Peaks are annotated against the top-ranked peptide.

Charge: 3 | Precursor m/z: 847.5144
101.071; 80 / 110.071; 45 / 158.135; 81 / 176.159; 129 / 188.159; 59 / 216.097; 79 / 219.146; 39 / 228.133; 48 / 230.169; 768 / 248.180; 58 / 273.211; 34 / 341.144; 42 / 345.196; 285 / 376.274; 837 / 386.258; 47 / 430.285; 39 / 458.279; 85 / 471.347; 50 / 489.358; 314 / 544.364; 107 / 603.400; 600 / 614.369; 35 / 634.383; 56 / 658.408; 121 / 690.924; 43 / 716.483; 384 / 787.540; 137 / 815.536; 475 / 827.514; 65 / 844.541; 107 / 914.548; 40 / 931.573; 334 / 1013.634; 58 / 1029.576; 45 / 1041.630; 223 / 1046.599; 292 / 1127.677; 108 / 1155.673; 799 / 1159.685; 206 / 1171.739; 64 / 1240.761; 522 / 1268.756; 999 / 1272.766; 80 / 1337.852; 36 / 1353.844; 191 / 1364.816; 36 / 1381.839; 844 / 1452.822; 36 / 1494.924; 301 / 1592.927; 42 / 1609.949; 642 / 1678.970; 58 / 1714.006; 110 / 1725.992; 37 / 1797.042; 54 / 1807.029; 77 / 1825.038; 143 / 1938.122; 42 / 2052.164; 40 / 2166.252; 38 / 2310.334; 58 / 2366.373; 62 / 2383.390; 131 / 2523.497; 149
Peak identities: 101.071 imm Q | 216.097 internal SQ | 228.133 internal NL | 230.169 intact tag | 341.144 internal PEN | 345.196 b(1) | 376.274 y(1) | 430.285 a(2) | 458.279 b(2) | 471.347 y(2)-H2O | 489.358 y(2) | 603.400 y(3) | 716.483 y(4) | 787.540 a(3) | 815.536 b(3) | 827.514 y(5)-NH3 | 844.541 y(5) | 914.548 y(6)-NH3 | 931.573 y(6) | 1013.634 a(5) | 1029.576 y(7)-NH3 | 1041.630 b(5) | 1046.599 y(7) | 1127.677 a(6) | 1155.673 b(6) | 1159.685 y(8) | 1240.761 a(7) | 1268.756 b(7) | 1272.766 y(9) | 1353.844 a(8) | 1364.816 b(8)-NH3 | 1381.839 b(8) | 1494.924 b(9) | 1592.927 b(10)-NH3 | 1609.949 b(10) | 1678.970 b(11)-H2O | 1725.992 y(13) | 1797.042 a(12) | 1807.029 b(12)-H2O | 1825.038 b(12) | 1938.122 b(13) | 2052.164 b(14)
Peptide call: [TMT6plex]-DLK[TMT6plex]PENLLLDSQLNIK[TMT6plex]
How sure: very strong, 99%
Mods: a TMT 6/10/11-plex tag on the N-terminus, a TMT 6/10/11-plex tag on K3 and a TMT 6/10/11-plex tag on K16; Mass error: +0.8 ppm; Explained intensity: 87%; Bonds covered: 14 of 15; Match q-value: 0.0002; Source protein: non-specific serine/threonine protein kinase (NEMVEDRAFT_v1g171208, A7SJE6); Protein positions: 143-158; Organism: Nematostella vectensis; Neutral mass: 2539.521 Da; Stretches of unproven order: P4-E5

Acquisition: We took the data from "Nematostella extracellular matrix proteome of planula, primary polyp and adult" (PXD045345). The sample derives from Nematostella vectensis. Conditions of this sample: material: decellularized mesoglea (extracellular matrix). Proteins were subjected to digestion with trypsin. The experiment used Q Exactive as its mass spectrometer.